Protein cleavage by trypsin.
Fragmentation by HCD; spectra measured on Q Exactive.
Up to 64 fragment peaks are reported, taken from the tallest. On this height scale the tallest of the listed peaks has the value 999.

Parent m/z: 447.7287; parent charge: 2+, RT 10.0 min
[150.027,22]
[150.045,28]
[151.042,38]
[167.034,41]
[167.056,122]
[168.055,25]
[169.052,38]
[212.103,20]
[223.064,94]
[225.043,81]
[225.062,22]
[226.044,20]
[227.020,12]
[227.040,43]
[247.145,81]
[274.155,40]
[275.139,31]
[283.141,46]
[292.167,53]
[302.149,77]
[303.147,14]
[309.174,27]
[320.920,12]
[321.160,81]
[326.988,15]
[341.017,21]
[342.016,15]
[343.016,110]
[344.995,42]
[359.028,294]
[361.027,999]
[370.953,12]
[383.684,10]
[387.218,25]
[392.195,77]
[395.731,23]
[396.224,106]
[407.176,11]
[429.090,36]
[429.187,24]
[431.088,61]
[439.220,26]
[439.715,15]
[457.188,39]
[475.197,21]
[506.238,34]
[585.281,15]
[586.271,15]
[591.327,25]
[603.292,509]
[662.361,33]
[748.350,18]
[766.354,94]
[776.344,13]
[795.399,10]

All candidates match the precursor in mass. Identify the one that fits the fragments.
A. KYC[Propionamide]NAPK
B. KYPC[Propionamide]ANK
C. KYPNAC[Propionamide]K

Result: C, KYPNAC[Propionamide]K. b and y ions with a match: 6 for A, 7 for B and 9 for C.

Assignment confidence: 90%
Peak labels: 274.155 b2-H2O, 275.139 b2-NH3, 283.141 int. PNA, 292.167 b2, 302.149 y5²⁺, 303.147 y2-H2O, 321.160 y2, 383.684 y6²⁺, 392.195 y3, 439.220 precursor-NH3²⁺, 457.188 int. PNAC[Propionamide], 506.238 y4, 586.271 y5-NH3, 603.292 y5, 748.350 b6, 766.354 y6